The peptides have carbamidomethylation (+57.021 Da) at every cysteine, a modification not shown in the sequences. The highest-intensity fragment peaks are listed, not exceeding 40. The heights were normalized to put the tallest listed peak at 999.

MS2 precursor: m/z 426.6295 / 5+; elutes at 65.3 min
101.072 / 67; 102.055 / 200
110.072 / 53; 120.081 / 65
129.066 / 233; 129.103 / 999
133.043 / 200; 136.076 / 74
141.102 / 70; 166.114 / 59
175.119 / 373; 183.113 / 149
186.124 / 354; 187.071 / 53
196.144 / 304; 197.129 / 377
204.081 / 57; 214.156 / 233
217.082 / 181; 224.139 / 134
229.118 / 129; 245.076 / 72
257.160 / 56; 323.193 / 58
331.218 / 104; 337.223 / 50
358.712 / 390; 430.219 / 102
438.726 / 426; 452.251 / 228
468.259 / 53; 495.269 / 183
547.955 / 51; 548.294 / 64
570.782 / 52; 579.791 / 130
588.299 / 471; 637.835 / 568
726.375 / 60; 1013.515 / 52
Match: QILDEAGKVGELCAGKERR
ID confidence: high
Other candidates: none
Modifications: only the fixed ones | Elemental formula: C88H153N29O30S | Monoisotopic mass: 2128.1059 Da | Error: +2.5 ppm | Cleavages seen: 9 of 18 | Organism: Homo sapiens | Order taken from the database: Q1-G7, G10-E11, G15-E17
Peak annotations: 101.072 [a(1)] | 102.055 [immonium E] | 129.066 [int. AG] | 133.043 [immonium C(cam)] | 166.114 [y(2)++] | 175.119 [y(1)] | 186.124 [int. GK] | 187.071 [int. GE] | 214.156 [a(2)] | 217.082 [int. DE-CO] | 224.139 [b(2)-H2O] | 229.118 [int. LD] | 245.076 [int. DE] | 257.160 [int. AGK] | 323.193 [y(5)++] | 331.218 [y(2)] | 337.223 [b(3)-H2O] | 358.712 [y(6)++] | 438.726 [y(7)++] | 452.251 [b(4)-H2O] | 468.259 [y(12)+++] | 495.269 [y(8)++] | 579.791 [y(10)-NH3++] | 588.299 [y(10)++] | 637.835 [y(11)++]

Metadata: Derived from Homo sapiens. Conditions of this sample: material: peripheral blood mononuclear cells; treatment: untreated control; extract: cytoplasmic proteins; method: LC-MS/MS, Q Exactive. enzyme=trypsin. Peptides were fragmented with HCD.